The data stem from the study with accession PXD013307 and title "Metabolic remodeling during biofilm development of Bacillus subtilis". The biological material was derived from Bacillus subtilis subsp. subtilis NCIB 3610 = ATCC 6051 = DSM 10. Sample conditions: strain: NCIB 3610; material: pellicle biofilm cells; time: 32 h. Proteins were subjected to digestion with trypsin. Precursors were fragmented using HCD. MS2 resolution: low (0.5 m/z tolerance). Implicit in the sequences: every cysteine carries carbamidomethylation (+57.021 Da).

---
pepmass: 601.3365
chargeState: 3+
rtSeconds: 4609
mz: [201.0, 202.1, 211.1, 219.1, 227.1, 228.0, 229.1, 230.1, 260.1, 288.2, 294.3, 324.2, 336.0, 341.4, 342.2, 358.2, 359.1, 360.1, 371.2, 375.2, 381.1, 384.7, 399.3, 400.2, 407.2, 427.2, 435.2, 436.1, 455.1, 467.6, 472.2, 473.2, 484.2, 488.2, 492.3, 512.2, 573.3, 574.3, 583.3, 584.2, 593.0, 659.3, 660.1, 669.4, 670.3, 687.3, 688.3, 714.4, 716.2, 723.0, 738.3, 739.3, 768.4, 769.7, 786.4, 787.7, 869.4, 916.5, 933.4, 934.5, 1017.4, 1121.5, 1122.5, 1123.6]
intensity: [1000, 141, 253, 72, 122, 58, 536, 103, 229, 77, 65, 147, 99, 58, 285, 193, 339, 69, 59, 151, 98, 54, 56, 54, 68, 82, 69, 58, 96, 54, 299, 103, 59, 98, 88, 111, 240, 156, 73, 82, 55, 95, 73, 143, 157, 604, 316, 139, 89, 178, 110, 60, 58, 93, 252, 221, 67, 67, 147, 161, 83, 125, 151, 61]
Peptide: DLEPILGMFVNTLALR
Posterior probability: 80%
Other contenders: DLEPIIGMFVNTLAIR 20%
The I/L forms fit the peaks equally well.
Measured neutral mass: 1800.988 Da
Annotation under the best match: 201.0 a2; 229.1 b2; 288.2 y2; 342.2 y3-NH3; 358.2 b3; 359.1 y3; 360.1 y3 13C; 435.2 b8(2+); 455.1 b4; 472.2 y4; 473.2 y4 13C; 573.3 y5; 669.4 y6-H2O; 670.3 y6-NH3; 687.3 y6; 688.3 y6 13C; 723.0 y13(2+); 738.3 b7; 739.3 b7 13C; 768.4 y7-H2O; 786.4 y7; 869.4 b8; 916.5 y8-NH3; 933.4 y8; 1121.5 y10